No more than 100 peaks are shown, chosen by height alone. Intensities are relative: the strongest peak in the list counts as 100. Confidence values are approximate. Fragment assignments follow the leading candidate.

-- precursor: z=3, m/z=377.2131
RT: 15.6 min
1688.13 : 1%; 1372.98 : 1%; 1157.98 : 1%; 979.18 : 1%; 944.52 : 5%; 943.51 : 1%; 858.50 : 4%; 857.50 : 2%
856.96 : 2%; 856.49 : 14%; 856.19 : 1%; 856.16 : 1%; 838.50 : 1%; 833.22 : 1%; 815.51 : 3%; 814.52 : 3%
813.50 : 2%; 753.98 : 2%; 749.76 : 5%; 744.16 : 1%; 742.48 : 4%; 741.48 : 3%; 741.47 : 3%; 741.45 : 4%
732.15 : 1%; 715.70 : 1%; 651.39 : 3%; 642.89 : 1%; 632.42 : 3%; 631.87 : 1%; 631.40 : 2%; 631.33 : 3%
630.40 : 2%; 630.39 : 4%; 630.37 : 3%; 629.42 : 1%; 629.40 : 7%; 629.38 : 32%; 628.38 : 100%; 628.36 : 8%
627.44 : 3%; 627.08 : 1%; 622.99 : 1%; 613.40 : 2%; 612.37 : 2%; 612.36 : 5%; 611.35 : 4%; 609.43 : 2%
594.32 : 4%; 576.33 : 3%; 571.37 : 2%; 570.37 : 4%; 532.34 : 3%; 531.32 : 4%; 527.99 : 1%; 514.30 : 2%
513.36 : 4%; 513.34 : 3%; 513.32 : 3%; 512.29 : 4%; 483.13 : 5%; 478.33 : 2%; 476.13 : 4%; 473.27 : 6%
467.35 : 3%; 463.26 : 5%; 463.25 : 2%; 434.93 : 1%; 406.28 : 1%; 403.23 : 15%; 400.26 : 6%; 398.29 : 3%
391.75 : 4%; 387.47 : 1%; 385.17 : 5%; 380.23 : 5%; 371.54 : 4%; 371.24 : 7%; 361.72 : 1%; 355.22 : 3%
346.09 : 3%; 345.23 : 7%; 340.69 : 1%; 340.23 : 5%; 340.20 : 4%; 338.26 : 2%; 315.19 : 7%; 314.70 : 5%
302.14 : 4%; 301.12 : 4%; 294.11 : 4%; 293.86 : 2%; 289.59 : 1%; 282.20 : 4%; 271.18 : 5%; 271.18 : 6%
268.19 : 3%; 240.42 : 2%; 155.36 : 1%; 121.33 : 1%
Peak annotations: 403.23 [y3+ +RLD], 531.32 [y4+ +K], 628.38 [y5+ +P], 314.70 [y5++], 741.47 [y6+ +L], 371.24 [y6++], 856.49 [y7+ +D], 943.51 [y8+ +S], 513.32 [y4-H2O+], 514.30 [y4-NH3+], 611.35 [y5-NH3+], 463.26 [y8-H2O++], 371.54 [prec-NH3+++], 398.29 [int(KRL)], 629.38 [y5+ isotope], 857.50 [y7+ isotope]
Best candidate: SVSDLPKRLD
Est. probability: 99%
Calculated mass: 1128.6139 Da | Precursor error: +3.2 ppm | Intensity explained: 46% | Bond coverage: 6 of 9 | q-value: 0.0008 | Measured neutral mass: 1128.617 Da

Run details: In terms of species, the sample is from Mus musculus. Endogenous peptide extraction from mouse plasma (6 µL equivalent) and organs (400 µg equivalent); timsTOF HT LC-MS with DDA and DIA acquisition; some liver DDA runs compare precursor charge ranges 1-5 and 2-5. Undigested sample; no protease applied. The instrument in this experiment was timsTOF HT.